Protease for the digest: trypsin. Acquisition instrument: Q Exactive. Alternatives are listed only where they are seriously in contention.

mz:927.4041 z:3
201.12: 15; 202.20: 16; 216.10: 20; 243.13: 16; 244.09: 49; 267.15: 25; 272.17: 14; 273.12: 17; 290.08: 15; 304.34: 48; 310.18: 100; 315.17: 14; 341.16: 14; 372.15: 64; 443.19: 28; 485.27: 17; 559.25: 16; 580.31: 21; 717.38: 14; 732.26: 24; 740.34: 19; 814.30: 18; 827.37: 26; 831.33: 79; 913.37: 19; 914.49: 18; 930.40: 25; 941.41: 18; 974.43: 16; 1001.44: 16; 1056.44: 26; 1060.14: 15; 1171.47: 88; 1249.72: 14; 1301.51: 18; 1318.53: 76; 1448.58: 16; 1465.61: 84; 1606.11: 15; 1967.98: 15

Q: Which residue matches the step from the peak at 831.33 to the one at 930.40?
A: The separation is 99.07, consistent with valine (V) at residue mass 99.07.

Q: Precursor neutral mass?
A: The m/z less the proton mass (1.00728), all multiplied by 3, is 2779.190 Da.

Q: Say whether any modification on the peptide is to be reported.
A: Yes, as follows: carbamidomethylation on C5 and carbamidomethylation on C19.

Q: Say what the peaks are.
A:
m/z 310.18: y2
m/z 1171.47: y10
m/z 1465.61: y12
m/z 831.33: b7
m/z 1318.53: y11
m/z 372.15: b3
m/z 244.09: b2
m/z 443.19: b4
m/z 827.37: y7
m/z 1056.44: y9
m/z 930.40: b8
m/z 732.26: b6
m/z 580.31: y5
m/z 216.10: a2
m/z 740.34: y6
m/z 913.37: b8-NH3
m/z 814.30: b7-NH3
m/z 1301.51: y11-NH3
m/z 941.41: y8
m/z 273.12: internal ASN
m/z 1448.58: y12-NH3
m/z 1001.44: b9
m/z 290.08: internal C[+57.0215]E
m/z 315.17: internal SNI

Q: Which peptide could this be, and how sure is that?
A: NEQAC[+57.0215]EVVASNIFFDDNSC[+57.0215]GNVYK (99%)

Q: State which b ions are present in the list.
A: b2, b3, b4, b6, b7, b8 and b9.

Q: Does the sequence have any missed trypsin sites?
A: Missed sites: 0.

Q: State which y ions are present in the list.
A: y2, y5, y6, y7, y8, y9, y10, y11 and y12.

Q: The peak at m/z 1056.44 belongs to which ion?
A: mz=1056.44; ion=y9; description=the last 9 residues (DNSCGNVYK), charge 1+